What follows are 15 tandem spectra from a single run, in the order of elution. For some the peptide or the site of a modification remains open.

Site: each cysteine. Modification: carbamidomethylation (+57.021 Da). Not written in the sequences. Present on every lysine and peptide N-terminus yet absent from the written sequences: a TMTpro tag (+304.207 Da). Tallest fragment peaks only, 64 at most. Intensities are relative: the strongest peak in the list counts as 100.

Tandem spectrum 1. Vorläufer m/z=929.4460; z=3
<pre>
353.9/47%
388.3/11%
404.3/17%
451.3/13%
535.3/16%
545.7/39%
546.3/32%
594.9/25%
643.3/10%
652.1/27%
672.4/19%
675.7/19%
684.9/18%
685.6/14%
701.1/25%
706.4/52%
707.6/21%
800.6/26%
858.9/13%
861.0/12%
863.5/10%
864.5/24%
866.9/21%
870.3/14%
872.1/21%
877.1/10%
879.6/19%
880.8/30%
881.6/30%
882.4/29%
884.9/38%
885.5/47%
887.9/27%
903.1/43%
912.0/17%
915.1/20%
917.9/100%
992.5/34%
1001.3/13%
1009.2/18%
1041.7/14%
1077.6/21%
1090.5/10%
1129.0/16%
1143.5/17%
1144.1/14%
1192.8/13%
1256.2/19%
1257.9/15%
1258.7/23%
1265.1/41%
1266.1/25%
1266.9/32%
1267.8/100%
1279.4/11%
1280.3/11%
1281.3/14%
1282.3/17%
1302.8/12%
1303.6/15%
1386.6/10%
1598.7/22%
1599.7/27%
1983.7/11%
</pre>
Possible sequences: {"VMHTQCHSTPDS(+79.97)AEDVRK": "99%"}
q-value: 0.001
Protein match: Alpha-2-HS-glycoprotein (Ahsg, P29699)
Precursor neutral mass: 2785.316 Da
Annotation: y3+ 706.4; y3++ 353.9; y7-H3PO4++ 545.7; y9-H3PO4++ or y8++ 652.1; y9++ 701.1; y7++ 594.9; b11+ 1598.7; y16-H3PO4++ 1077.6; y3+ isotope 707.6; b3+ 672.4; b9-H2O++ 684.9; y15-H3PO4++ 1009.2; b1+ 404.3; b2+ 535.3; y8+ 1303.6; b13-H3PO4++ 870.3; y1+ 451.3; b16++ or y7-H3PO4+ 1090.5; y12++ 863.5; b8++ 643.3; b9+ 1386.6

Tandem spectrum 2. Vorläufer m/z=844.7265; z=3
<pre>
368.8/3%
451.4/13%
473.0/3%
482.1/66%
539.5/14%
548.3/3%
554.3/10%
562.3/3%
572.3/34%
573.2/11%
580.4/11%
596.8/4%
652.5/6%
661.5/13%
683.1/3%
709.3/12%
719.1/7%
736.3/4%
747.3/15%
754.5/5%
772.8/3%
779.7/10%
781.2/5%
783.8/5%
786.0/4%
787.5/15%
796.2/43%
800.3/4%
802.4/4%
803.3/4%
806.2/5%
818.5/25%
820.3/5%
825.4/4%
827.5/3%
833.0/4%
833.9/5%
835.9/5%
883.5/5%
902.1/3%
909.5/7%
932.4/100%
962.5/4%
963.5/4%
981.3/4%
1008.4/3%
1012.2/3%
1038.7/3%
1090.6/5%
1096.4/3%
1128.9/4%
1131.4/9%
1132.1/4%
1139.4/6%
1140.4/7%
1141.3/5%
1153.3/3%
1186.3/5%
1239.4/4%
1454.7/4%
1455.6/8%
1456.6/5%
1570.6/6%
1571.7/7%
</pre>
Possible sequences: {"PST(+79.97)PAEEDEDDPEREK": "75%", "PS(+79.97)TPAEEDEDDPEREK": "25%"}
Precursor neutral mass: 2531.158 Da
Annotation for the first candidate: y13++ 932.4; y5++ 482.1; b3-H3PO4+ 572.3; y6++ 539.5; y8++ 661.5; y1+ 451.4; y2+ 580.4; b3-H3PO4+ isotope 573.2; b10+ 1455.6; b11+ isotope 1571.7; y9++ 719.1; b11+ 1570.6; b10+ isotope 1456.6; y12++ 883.5; y5+ 962.5; y3+ 736.3; b12-H2O++ 825.4; y3++ 368.8; b7+ 1096.4; y2-H2O+ 562.3

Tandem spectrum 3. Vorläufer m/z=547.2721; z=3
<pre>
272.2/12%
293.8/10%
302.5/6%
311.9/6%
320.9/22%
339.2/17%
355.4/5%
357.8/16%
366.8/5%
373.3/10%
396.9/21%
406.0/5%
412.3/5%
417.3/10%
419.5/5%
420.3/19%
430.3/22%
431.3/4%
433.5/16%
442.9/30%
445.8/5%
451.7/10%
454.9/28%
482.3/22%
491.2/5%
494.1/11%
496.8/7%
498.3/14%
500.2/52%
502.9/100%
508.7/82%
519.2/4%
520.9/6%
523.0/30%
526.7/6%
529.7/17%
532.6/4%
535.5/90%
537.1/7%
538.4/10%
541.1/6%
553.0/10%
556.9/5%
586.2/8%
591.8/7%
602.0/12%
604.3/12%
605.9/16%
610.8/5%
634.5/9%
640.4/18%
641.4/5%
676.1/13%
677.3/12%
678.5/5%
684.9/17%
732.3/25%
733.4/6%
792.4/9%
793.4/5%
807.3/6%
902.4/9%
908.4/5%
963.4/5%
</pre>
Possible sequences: {"DPSQTS(+79.97)PLGTPR": "98%"}
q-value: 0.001
Protein match: Pleckstrin homology domain-containing family A member 6 (Plekha6, Q7TQG1)
Precursor neutral mass: 1638.794 Da
Annotation: y8++ 454.9; b4+ 732.3; y4+ 430.3; y6++ 320.9; b1+ 420.3; y6+ 640.4; b10++ or b11-H3PO4++ 684.9; b8++ 605.9; b10-H2O++ 676.1; y2+ 272.2; b3+ 604.3; b6-H3PO4++ 451.7; y3+ 373.3; b9++ 634.5; y7+ 807.3; y8-H2O++ 445.8; y4-H2O+ 412.3; y8+ 908.4; y8-H3PO4++ 406.0; b8-H3PO4++ 556.9; y11++ 610.8; y6+ isotope 641.4; y4+ isotope 431.3

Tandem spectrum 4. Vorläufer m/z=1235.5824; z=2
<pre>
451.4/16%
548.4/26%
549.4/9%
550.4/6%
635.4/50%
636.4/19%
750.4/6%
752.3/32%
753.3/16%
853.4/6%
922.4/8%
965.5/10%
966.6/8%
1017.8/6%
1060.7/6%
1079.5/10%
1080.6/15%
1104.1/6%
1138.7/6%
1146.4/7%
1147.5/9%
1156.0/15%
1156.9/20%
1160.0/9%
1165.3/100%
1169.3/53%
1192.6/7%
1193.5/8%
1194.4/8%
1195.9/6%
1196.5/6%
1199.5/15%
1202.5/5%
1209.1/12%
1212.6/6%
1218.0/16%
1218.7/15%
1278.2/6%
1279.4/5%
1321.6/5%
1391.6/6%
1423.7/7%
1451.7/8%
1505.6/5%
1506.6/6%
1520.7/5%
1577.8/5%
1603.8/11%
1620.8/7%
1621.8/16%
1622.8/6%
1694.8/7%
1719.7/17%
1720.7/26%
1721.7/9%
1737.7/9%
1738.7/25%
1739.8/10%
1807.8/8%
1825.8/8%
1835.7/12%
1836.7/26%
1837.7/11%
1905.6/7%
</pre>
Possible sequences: {"SASSDTS(+79.97)EELNSQDSPK": "90%", "SASSDT(+79.97)SEELNSQDSPK": "10%"}
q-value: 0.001
Protein match: Na(+)/H(+) exchange regulatory cofactor NHE-RF1 (Nherf1, P70441)
Precursor neutral mass: 2469.150 Da
Annotation for the first candidate: y3+ 635.4; b5+ 752.3; y2+ 548.4; b13+ 1720.7; y3+ isotope 636.4; b5+ isotope 753.3; y1+ 451.4; b14+ 1835.7; y7+ 1079.5; y6+ 965.5; b13+ isotope 1721.7; b14-H3PO4+ 1737.7; y2+ isotope 549.4; a14+ 1807.8; b7-H3PO4+ 922.4; b15-NH3+ 1905.6; y8+ 1192.6; y12-H3PO4+ 1620.8; y4+ 750.4; b10+ 1391.6; b13-H3PO4+ 1622.8; b6+ 853.4; y9+ 1321.6; b11+ 1505.6

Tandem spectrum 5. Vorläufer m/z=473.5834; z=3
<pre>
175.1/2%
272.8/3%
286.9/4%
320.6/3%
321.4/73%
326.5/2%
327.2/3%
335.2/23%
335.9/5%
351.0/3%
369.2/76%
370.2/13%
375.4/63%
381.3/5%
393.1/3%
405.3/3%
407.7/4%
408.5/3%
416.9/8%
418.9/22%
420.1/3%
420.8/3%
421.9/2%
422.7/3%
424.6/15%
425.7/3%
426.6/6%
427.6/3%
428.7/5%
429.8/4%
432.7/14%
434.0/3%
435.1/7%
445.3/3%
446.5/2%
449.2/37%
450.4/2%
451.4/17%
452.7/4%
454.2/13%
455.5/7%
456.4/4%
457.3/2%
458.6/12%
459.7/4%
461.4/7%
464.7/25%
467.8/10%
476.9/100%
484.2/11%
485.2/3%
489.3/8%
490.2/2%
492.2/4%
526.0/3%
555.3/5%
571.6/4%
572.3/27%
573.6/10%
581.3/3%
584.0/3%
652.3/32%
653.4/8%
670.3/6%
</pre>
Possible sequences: {"ALT(+79.97)PPADPPR": "99%"}
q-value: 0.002
Protein match: PDZ and LIM domain protein 7 (Pdlim7, Q3TJD7)
Precursor neutral mass: 1417.728 Da
Annotation: b7-H3PO4++ 476.9; y3+ 369.2; y7++ 375.4; y6+ 652.3; b3-H3PO4+ 572.3; b5++ 432.7; y3+ isotope 370.2; y4+ 484.2; parent-H2O+++ 467.8; b2+ 489.3; y6+ isotope 653.4; b3+ 670.3; y5+ 555.3; y4+ isotope 485.2; y1+ 175.1; b2+ isotope 490.2

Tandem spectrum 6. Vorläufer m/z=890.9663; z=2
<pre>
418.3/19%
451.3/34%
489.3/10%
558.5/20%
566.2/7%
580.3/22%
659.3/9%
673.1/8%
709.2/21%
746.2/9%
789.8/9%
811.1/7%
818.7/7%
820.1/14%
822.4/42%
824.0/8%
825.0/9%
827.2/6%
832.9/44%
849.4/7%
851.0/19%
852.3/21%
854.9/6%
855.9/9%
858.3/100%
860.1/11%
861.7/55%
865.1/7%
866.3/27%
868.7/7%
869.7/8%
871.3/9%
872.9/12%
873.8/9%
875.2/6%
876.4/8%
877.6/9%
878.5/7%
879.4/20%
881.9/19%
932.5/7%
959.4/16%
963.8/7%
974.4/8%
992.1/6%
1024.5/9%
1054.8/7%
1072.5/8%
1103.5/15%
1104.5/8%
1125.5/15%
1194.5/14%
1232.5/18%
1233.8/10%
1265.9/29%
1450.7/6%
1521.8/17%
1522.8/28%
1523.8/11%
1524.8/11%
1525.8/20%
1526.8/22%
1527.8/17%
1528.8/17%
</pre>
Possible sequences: {"LAS(+79.97)TSDIEEK": "90%"}
Protein match: Protein phosphatase 1 regulatory subunit 12A (Ppp1r12a, Q9DBR7)
Precursor neutral mass: 1779.918 Da
Annotation: y4+ 822.4; y1+ 451.3; y2+ 580.3; b3-H3PO4+ 558.5; parent-H2O++ 881.9; b1+ 418.3; b9-H3PO4+ 1232.5; b6+ 959.4; y7+ 1125.5; b8-H3PO4+ 1103.5; y8-H3PO4+ 1194.5; b2+ 489.3; y6+ 1024.5; b4-H3PO4+ 659.3; b7+ 1072.5; b8-H3PO4+ isotope 1104.5

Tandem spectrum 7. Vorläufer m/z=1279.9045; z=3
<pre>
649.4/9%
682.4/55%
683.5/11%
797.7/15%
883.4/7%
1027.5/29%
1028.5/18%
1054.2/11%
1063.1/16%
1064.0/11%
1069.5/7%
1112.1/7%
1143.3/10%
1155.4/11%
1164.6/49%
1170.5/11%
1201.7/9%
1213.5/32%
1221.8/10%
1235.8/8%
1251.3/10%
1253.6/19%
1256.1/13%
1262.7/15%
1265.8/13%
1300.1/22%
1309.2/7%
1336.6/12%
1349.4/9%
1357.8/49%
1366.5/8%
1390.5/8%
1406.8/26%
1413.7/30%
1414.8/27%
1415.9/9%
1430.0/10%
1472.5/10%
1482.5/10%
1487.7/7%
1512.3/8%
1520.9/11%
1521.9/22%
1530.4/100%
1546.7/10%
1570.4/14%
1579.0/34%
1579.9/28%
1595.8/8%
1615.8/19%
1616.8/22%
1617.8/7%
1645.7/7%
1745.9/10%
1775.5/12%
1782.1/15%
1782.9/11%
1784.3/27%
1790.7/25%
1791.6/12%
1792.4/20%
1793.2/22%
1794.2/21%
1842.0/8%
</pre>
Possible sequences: {"STGVSFWTQDSDENEQERQS(+79.97)DTEDGSSK": "80%", "STGVSFWTQDSDENEQERQSDT(+79.97)EDGSSK": "5%"}
Protein match: Protein phosphatase 1 regulatory subunit 12A (Ppp1r12a, Q9DBR7)
Precursor neutral mass: 3836.692 Da
Annotation for the first candidate: y4+ 682.4; b24++ 1579.0; b10+ 1413.7; y7+ 1027.5; b10+ isotope 1414.8; b12+ isotope 1616.8; b12+ 1615.8; y7+ isotope 1028.5; y16-H3PO4++ 1063.1; y11++ or y5+ 797.7; b19-H2O++ 1256.1; y4+ isotope 683.5; b8+ 1170.5; b23-H3PO4++ 1472.5; y19-H3PO4++ 1221.8; b4+ 649.4; b14-NH3+ 1842.0; b23-H2O++ 1512.3; b7+ 1069.5; b6+ 883.4; y16++ 1112.1; b27-H3PO4++ 1645.7

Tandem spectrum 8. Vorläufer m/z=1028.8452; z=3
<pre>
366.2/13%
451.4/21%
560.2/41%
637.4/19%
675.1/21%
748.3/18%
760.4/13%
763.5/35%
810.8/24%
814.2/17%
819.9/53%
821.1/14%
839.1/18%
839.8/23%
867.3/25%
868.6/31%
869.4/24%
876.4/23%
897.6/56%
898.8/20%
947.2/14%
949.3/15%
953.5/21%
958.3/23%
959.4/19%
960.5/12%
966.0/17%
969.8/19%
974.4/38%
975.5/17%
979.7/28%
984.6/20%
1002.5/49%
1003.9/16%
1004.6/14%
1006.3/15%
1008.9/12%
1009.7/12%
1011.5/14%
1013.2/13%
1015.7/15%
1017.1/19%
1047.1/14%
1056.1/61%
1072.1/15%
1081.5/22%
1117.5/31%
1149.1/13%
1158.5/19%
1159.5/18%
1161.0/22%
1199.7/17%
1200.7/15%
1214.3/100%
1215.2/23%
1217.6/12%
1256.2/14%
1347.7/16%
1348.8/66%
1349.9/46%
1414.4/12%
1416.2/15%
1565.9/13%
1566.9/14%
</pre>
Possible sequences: {"QS(+79.97)STADAPEAQHEPGITITEWK": "40%", "QSS(+79.97)TADAPEAQHEPGITITEWK": "35%", "QSST(+79.97)ADAPEAQHEPGITITEWK": "15%"}
Protein match: Phosphorylase b kinase regulatory subunit beta (Phkb, Q7TSH2)
Precursor neutral mass: 3083.514 Da
Annotation for the first candidate: y9+ 1348.8; y16++ 1056.1; b13-H3PO4++ 819.9; b16++ 1002.5; y9+ isotope 1349.9; b6+ 974.4; b14-H3PO4++ 868.6; y4+ 867.3; b6-H3PO4+ 876.4; y6+ 1081.5; b16-H3PO4++ 953.5; y1+ 451.4; y2+ 637.4; y3-H2O+ 748.3; b6+ isotope 975.5; y19++ 1199.7; b17-H3PO4++ 1003.9; y16-H2O++ 1047.1; y18++ 1149.1

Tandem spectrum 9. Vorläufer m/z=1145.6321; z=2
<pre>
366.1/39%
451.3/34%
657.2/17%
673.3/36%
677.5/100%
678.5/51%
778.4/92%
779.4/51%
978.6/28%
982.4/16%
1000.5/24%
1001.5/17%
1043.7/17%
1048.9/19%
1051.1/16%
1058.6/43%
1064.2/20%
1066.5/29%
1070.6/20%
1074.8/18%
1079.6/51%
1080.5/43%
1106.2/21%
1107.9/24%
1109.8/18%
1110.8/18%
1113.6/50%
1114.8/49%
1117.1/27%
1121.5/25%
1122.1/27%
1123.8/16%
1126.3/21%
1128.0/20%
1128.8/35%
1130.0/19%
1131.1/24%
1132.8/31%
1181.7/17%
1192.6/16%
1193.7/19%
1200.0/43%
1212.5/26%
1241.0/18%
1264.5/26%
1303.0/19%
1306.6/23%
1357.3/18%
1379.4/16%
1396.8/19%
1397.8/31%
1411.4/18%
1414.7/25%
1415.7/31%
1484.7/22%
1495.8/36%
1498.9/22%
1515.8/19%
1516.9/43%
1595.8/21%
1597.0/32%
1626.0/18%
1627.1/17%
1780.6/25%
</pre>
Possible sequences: {"GIS(+79.97)QTNLITTVTPEK": "45%", "GISQT(+79.97)NLITTVTPEK": "40%"}
Precursor neutral mass: 2289.250 Da
Annotation for the first candidate: y3+ 677.5; y4+ 778.4; y3+ isotope 678.5; y7+ 1079.6; y4+ isotope 779.4; b8-H3PO4+ 1113.6; y7+ isotope 1080.5; y1+ 451.3; y6+ 978.6; b11-H3PO4+ 1414.7; b7-H3PO4+ 1000.5; b12-H2O+ 1595.8; a7+ 1070.6; b12-H3PO4+ 1515.8; b8-H2O+ 1193.7; b7-H3PO4+ isotope 1001.5; y8+ 1192.6

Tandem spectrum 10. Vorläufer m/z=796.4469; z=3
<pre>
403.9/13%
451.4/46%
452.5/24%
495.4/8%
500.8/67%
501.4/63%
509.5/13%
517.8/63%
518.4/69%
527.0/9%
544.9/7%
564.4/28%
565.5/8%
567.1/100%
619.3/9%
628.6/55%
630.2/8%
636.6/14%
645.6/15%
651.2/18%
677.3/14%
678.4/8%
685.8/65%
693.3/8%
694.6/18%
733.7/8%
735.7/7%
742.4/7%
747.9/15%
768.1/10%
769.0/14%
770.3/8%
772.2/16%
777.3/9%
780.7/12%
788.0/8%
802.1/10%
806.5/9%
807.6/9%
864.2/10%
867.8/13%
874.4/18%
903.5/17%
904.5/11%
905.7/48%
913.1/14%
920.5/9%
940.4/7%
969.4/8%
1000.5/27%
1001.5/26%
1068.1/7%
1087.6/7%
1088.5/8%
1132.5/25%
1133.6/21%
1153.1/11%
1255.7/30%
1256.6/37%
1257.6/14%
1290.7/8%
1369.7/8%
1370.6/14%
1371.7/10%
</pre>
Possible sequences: {"RY(+79.97)SLIDPASPPELLK": "55%", "RYS(+79.97)LIDPASPPELLK": "40%"}
Precursor neutral mass: 2386.319 Da
Annotation for the first candidate: b6++ 567.1; y6++ 500.8; y10++ 685.8; y9++ 628.6; y1+ 451.4; y9+ 1255.7; y2+ 564.4; y6+ 1000.5; b6+ 1132.5; b6+ isotope 1133.6; b9++ 694.6; b8++ 651.2; y5+ 903.5; y3+ 677.3; y10+ or b9-NH3+ 1370.6; b5++ 509.5; y4++ 403.9; y9-H2O++ 619.3; y4+ 806.5; b14++ 969.4; b9-H2O+ 1369.7; y2+ isotope 565.5; y3+ isotope 678.4; y11++ 742.4; y7+ 1087.6

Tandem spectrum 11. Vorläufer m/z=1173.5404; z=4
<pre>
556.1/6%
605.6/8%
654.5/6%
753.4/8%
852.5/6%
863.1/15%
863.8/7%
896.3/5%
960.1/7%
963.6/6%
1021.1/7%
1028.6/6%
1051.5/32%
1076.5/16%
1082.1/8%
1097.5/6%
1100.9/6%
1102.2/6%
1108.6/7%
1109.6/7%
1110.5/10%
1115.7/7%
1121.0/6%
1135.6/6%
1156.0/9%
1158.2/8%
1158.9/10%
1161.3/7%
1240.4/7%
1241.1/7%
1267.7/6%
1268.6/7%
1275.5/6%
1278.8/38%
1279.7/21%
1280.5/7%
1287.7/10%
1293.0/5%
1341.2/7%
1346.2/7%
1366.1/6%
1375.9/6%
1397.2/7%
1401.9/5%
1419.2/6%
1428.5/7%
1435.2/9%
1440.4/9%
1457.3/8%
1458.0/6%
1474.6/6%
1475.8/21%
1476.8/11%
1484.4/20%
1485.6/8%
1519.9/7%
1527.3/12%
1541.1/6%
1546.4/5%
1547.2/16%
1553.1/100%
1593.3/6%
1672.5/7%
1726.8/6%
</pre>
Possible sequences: no confident match
Precursor neutral mass: 4690.132 Da

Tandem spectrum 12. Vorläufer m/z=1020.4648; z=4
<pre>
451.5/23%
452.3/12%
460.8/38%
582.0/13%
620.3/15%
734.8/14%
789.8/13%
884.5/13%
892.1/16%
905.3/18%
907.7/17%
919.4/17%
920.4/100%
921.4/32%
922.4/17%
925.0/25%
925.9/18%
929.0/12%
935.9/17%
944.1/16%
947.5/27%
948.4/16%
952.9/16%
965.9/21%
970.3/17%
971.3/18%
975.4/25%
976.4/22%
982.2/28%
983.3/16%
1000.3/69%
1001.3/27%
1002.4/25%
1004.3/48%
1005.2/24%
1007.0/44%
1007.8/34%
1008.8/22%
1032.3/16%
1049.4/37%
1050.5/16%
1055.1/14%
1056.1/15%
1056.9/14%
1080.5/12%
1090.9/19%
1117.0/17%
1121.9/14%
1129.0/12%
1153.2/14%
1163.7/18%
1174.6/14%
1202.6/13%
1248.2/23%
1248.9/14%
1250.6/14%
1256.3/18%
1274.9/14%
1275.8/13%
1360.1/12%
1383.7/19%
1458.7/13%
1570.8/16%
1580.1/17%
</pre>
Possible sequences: {"DTVNNVDTS(+79.97)SSDFTMLQEMEEASLEPENEK isolated at M+1": "20%", "DTVNNVDTSSS(+79.97)DFTMLQEMEEASLEPENEK isolated at M+1": "20%", "DTVNNVDTSS(+79.97)SDFTMLQEMEEASLEPENEK isolated at M+1": "20%", "DTVNNVDTSSSDFT(+79.97)MLQEMEEASLEPENEK isolated at M+1": "10%"}
Precursor neutral mass: 4077.830 Da (M+1 peak)
Annotation for the first candidate: y5+ 920.4; b15++ 1000.3; y5++ 460.8; y6+ 1049.4; y5+ isotope 921.4; b6+ 947.5; y1+ 451.5; b8+ 1163.7; b25++ 1580.1; b25-H2O++ 1570.8; y6+ isotope 1050.5; b6+ isotope 948.4; b3+ 620.3; b19++ 1250.6; y7++ 582.0; y11++ 789.8

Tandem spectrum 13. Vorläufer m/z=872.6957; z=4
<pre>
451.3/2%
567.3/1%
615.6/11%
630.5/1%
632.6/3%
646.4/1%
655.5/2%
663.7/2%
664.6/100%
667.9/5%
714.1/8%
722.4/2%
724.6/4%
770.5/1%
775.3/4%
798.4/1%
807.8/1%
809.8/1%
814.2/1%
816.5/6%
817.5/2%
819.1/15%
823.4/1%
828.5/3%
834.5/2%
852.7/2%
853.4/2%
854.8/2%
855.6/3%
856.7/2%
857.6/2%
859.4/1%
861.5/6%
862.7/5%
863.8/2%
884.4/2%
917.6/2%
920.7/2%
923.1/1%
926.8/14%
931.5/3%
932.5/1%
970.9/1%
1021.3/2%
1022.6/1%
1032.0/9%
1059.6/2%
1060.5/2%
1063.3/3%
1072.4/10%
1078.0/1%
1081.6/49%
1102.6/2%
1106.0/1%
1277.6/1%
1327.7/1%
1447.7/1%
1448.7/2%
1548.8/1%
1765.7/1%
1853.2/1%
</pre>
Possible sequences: {"EAEALLQSMGLTTDSPIVPPPM(+15.99)S(+79.97)PSSK": "90%"}
Protein match: Cytoplasmic dynein 1 intermediate chain 2 (Dync1i2, O88487)
Precursor neutral mass: 3486.754 Da
Annotation: y9++ 664.6; y12++ 819.1; b15++ 926.8; y9-H3PO4++ or y8++ 615.6; b18-H2O++ 1072.4; b17++ 1032.0; y10++ 714.1; b13-H2O++ 816.5; b10++ 667.9; b11++ 724.6; b6+ 931.5; y16++ 1021.3; b7+ 1059.6; b7+ isotope 1060.5; b6+ isotope 932.5

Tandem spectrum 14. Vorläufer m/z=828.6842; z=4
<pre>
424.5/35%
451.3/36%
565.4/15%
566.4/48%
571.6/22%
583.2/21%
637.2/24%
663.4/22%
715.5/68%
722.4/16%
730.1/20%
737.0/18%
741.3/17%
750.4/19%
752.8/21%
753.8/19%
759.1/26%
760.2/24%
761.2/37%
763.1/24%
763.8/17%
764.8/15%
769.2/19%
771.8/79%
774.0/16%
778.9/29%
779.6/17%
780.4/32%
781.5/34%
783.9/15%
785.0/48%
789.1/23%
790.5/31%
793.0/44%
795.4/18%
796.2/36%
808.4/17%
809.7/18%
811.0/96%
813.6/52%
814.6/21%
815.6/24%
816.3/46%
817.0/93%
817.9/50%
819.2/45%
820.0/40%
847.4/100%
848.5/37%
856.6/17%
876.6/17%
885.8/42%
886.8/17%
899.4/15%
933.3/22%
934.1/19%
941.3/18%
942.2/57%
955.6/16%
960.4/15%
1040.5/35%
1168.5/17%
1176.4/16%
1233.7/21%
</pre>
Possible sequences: {"ET(+79.97)PTQVGNGGDTEVLPCVLLPLADK": "85%", "ETPT(+79.97)QVGNGGDTEVLPCVLLPLADK": "10%"}
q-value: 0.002
Protein match: Junctional cadherin 5-associated protein (Jcad, Q5DTX6)
Precursor neutral mass: 3310.708 Da
Annotation for the first candidate: y5+ 847.4; b12++ 771.8; y10++ or b4-H3PO4+ 715.5; b15++ 942.2; y2+ 566.4; b14++ or y13++ 885.8; y5+ isotope 848.5; y1+ 451.3; b6+ 1040.5; y5++ 424.5; y4+ 750.4; b4-H2O+ 795.4; b14-H2O++ 876.6; b12-H3PO4++ 722.4

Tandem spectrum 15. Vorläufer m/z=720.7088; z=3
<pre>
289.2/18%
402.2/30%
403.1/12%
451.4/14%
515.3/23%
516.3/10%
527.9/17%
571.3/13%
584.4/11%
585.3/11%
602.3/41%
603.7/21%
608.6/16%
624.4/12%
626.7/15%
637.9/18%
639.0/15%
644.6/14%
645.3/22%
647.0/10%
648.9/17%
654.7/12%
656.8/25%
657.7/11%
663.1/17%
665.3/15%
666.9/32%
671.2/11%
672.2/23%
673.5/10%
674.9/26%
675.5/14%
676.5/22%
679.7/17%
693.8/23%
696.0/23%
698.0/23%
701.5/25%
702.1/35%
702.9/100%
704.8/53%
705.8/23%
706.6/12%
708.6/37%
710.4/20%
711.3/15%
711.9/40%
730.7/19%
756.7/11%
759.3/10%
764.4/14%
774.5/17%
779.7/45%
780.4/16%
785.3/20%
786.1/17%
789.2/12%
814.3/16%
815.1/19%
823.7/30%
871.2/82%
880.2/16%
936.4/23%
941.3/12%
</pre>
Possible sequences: {"SSLISS(+79.97)LEEEVSILNR": "30%", "SS(+79.97)LISSLEEEVSILNR": "25%", "SSLIS(+79.97)SLEEEVSILNR": "20%", "S(+79.97)SLISSLEEEVSILNR": "5%"}
Protein match: Nuclear mitotic apparatus protein 1 (Numa1, E9Q7G0)
Precursor neutral mass: 2159.105 Da
Annotation for the first candidate: b11++ 779.7; y5+ 602.3; y3+ 402.2; b12++ 823.7; y6+ 701.5; b14++ 936.4; y4+ 515.3; y2+ 289.2; b5-H2O+ or b12-H3PO4++ 774.5; b13++ 880.2; y4+ isotope 516.3

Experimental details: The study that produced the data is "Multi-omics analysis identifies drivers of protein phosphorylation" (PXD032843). Sample organism: Mus musculus. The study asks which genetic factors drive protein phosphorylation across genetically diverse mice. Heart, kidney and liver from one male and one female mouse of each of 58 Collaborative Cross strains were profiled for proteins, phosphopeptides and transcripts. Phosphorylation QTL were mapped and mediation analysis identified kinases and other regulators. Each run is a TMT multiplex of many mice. Sample details: strain: Collaborative Cross strains (mixed in multiplex); material: kidney; treatment: fasted 6 hours; extract: Fe-NTA phosphopeptide enrichment; multiplexed samples: male and female mice of 58 Collaborative Cross strains plus pooled reference. Proteolysis was carried out with Lys-C. Tandem mass spectra were obtained by CID. Fragment tolerance: 0.5 m/z.